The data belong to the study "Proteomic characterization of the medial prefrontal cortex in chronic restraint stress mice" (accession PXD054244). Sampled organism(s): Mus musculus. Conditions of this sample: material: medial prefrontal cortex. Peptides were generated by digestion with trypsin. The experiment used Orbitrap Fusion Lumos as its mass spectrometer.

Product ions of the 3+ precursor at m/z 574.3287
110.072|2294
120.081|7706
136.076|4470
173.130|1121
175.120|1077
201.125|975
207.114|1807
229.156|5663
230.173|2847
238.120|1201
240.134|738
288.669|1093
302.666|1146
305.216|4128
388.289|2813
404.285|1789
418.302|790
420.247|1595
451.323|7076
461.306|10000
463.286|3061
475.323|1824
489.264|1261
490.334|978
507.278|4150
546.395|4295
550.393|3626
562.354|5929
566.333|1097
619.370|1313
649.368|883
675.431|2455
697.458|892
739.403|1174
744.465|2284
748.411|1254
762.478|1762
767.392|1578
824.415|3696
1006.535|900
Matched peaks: [(120.08, "imm F"), (451.32, "y1+"), (136.08, "imm Y"), (507.28, "b2+"), (305.22, "cleaved tag"), (824.42, "b5+"), (550.39, "y2+"), (420.25, "b1+"), (767.39, "b4+"), (489.26, "b2-H2O+"), (739.40, "a4+"), (1006.54, "b7-H2O+"), (697.46, "y3+")]
First choice: (+304.21)-DSPYGLSFVK(+304.21) [0.90]
Monoisotopic mass: 1719.9693 Da
Precursor mass error: -2.9 ppm
Neutral mass: 1719.964 Da